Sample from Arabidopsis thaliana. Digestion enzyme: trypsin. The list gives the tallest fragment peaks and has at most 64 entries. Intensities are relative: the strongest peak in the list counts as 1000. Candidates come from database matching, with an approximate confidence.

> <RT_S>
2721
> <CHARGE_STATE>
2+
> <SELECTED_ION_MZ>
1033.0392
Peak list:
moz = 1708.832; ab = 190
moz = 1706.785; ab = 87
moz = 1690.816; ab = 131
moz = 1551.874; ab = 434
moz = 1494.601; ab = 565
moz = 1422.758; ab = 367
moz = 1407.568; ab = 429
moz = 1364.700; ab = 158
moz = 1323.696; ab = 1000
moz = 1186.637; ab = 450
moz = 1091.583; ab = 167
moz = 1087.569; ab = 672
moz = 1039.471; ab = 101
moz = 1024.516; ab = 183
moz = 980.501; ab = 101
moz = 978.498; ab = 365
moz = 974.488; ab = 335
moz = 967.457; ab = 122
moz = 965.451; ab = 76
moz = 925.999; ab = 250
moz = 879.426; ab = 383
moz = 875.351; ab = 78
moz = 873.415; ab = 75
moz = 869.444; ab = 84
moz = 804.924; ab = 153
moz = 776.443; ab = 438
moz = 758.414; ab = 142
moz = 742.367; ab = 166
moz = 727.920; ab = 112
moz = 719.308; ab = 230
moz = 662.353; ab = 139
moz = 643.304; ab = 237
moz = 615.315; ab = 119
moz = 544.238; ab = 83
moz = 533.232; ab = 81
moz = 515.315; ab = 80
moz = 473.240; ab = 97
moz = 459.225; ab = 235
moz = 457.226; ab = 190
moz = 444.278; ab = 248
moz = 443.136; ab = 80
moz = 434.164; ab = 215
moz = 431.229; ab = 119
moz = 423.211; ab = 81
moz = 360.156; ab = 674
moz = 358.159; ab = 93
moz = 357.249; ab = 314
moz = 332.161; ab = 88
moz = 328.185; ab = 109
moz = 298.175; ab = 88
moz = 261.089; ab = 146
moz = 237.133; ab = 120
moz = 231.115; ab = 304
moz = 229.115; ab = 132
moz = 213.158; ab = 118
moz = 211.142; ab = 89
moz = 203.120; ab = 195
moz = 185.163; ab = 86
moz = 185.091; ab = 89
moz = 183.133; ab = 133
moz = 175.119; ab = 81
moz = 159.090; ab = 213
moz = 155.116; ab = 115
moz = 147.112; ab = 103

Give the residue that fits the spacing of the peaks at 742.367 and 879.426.
The spacing of 137.059 matches histidine (H), whose residue mass is 137.059.

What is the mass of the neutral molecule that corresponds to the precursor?
2064.064 Da, i.e. (m/z − 1.00728) × 2.

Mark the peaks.
1323.696: y12 | 1087.569: y10 | 1186.637: y11 | 879.426: b7 | 1422.758: y13 | 978.498: b8 | 974.488: y9 | 357.249: y3 | 444.278: y4 | 643.304: b5 | 159.090: imm. W | 1708.832: b15 | 457.226: b4 | 1024.516: p-NH3++ | 1091.583: b9 | 742.367: b6 | 804.924: y14++ | 758.414: y7 | 662.353: y12++ | 229.115: int. DL | 1690.816: b15-H2O | 237.133: int. VH | 213.158: int. VL | 328.185: b3 | 147.112: y1 | 358.159: int. DLE | 185.091: int. SP | 211.142: int. PL | 298.175: int. SPL | 185.163: int. VL-CO | 869.444: y15++ | 544.238: int. DLEW | 423.211: int. WVH | 515.315: y5

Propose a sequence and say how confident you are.
VDLEWVHVLSEGWASPLK
Estimated confidence: very high, 99%

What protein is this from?
ATP sulfurylase 4, chloroplastic (APS4, Q9S7D8), residues 90 to 107; it is shared, with other genes numbering 2.

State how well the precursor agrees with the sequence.
Using the theoretical m/z of 1033.0413, one obtains an error of -2.0 ppm.